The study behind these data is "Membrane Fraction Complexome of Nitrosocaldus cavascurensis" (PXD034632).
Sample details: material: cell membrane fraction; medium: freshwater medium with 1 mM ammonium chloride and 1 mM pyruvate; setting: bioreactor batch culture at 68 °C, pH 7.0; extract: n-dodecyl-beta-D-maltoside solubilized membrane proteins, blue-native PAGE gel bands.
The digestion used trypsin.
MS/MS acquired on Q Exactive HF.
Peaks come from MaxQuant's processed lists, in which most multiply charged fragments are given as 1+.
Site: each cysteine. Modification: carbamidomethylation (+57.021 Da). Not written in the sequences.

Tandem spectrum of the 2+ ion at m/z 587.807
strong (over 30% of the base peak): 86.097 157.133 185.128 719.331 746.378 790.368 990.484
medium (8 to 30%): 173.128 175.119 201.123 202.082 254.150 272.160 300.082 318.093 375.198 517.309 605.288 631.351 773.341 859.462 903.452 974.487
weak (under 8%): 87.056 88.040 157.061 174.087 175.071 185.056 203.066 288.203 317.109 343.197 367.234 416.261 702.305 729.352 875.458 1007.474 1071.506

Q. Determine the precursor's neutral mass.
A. From (m/z − 1.00728) × 2 we get 1173.599 Da.

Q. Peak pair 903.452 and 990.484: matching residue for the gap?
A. Taking the difference yields 87.032, in agreement with serine (S), residue mass 87.032.

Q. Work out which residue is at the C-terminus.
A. R (arginine).

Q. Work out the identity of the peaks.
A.
175.119 → y1 +R
375.198 → y3 +AE
605.288 → y5 +TE
719.331 → y6 +N
790.368 → y7 +A
903.452 → y8 +L
990.484 → y9 +S
185.128 → b2 +AI
272.160 → b3 +S
702.305 → y6-NH3
773.341 → y7-NH3
254.150 → b3-H2O
367.234 → b4-H2O
157.133 → a2
173.128 → int IS-CO
201.123 → int IS
86.097 → immonium L/I
87.056 → immonium N

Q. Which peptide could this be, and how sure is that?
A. AISLANTEAER - 0.99